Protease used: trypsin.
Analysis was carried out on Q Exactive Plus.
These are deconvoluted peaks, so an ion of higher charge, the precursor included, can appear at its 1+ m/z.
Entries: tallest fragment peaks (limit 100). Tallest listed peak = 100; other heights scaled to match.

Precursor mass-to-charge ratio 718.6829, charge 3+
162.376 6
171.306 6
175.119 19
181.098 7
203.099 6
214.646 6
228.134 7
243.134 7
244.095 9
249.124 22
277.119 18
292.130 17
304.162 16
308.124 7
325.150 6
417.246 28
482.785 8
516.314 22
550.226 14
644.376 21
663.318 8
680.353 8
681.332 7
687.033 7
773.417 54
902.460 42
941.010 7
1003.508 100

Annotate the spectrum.
175.119: y1; 304.162: y2; 417.246: y3; 516.314: y4; 644.376: y5; 773.417: y6; 902.460: y7; 1003.508: y8; 277.119: b2; 681.332: b5; 550.226: b4-H2O; 663.318: b5-H2O; 249.124: a2; 228.134: int IN; 243.134: int IE; 244.095: int DQ; 292.130: int YQ

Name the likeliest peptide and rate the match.
EFYQINDQLTEEQVIER [99%]

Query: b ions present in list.
b2 and b5.